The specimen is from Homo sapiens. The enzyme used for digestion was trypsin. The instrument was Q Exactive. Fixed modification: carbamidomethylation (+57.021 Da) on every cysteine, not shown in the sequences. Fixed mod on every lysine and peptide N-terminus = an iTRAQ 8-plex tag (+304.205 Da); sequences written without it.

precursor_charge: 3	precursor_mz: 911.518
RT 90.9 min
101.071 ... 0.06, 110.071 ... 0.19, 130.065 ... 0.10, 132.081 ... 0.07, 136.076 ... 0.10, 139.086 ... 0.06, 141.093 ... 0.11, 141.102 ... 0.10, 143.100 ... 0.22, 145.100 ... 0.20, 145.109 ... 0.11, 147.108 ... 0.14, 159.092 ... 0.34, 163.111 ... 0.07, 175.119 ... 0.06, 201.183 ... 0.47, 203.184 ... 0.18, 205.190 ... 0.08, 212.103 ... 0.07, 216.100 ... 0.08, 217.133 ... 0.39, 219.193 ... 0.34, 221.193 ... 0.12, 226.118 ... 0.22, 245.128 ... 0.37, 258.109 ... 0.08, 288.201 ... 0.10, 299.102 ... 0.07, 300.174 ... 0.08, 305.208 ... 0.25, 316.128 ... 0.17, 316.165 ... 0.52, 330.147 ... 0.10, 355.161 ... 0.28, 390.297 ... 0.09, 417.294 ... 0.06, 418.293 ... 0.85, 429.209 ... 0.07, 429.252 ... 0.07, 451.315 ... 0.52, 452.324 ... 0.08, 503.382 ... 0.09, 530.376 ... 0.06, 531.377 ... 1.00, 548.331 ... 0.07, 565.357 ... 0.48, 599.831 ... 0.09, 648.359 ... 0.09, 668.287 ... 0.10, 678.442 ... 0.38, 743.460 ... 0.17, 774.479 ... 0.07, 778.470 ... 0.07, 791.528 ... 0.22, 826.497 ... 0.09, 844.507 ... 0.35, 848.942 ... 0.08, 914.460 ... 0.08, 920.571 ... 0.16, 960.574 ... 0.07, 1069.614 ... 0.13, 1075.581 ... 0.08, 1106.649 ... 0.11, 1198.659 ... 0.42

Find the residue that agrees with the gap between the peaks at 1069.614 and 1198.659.
Spacing 129.045 -> glutamate (E), residue mass 129.043.

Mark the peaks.
531.377: b2; 418.293: b1; 451.315: y1; 316.165: internal-PFA; 565.357: y2; 1198.659: b8; 217.133: internal-PF-28; 678.442: y3; 245.128: internal-PF; 844.507: b5; 159.092: imm W; 355.161: internal-PQE; 791.528: y4; 226.118: internal-PQ; 316.128: internal-WE; 743.460: b4; 920.571: y5; 1069.614: b7; 1106.649: y6; 668.287: internal-PDTPQE; 390.297: a1; 826.497: b5-18; 503.382: a2; 258.109: internal-QE; 548.331: y2-17; 429.209: internal-LWE; 101.071: imm Q

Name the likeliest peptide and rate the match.
1) ILPDTPQEPFALWEILNK | high, 99%